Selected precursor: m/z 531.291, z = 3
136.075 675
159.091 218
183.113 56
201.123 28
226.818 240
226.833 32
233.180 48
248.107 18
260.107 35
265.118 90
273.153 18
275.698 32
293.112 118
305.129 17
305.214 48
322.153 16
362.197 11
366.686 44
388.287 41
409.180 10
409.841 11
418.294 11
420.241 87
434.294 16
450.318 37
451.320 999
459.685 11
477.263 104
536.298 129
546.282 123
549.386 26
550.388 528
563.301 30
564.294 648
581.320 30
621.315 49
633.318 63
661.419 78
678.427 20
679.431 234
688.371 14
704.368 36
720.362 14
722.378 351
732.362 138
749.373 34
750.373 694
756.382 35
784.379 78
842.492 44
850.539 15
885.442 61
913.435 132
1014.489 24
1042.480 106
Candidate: [TMTpro]-DGSWYEVK[TMTpro] (99%)
Modified residues: a TMTpro tag on the N-terminus and a TMTpro tag on K8; Formula: C61[13C]14H112N12[15N]4O21; Calculated monoisotopic mass: 1590.8539 Da; Bond coverage: 7 of 7; Protein match: Glycine zipper 2TM domain-containing protein (Bd1047, Q6MP21); Residues: 154-161; Organism: Bdellovibrio bacteriovorus
Fragment assignments: imm Y (136.075) | imm W (159.091) | internal-YE-CO (265.118) | y2++ (275.698) | internal-YE (293.112) | whole tag (305.214) | b1+ (420.241) | y1-NH3+ (434.294) | y1+ (451.320) | b2+ (477.263) | a3+ (536.298) | b3-H2O+ (546.282) | y2+ (550.388) | b3+ (564.294) | y3-H2O+ (661.419) | y3+ (679.431) | a4+ (722.378) | b4-H2O+ (732.362) | b4+ (750.373) | y4+ (842.492) | a5+ (885.442) | b5+ (913.435) | a6+ (1014.489) | b6+ (1042.480)

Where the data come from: The sample derives from Bdellovibrio bacteriovorus HD100. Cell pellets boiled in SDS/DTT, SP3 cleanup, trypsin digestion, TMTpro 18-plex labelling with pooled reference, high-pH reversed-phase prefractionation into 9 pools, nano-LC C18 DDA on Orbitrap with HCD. Recorded for this sample: strain: HD100 and K-12 MG1655; material: cell pellet; genotype: wild type; medium: Ca/HEPES buffer. The protease here was trypsin. Acquisition instrument: Orbitrap Fusion Lumos.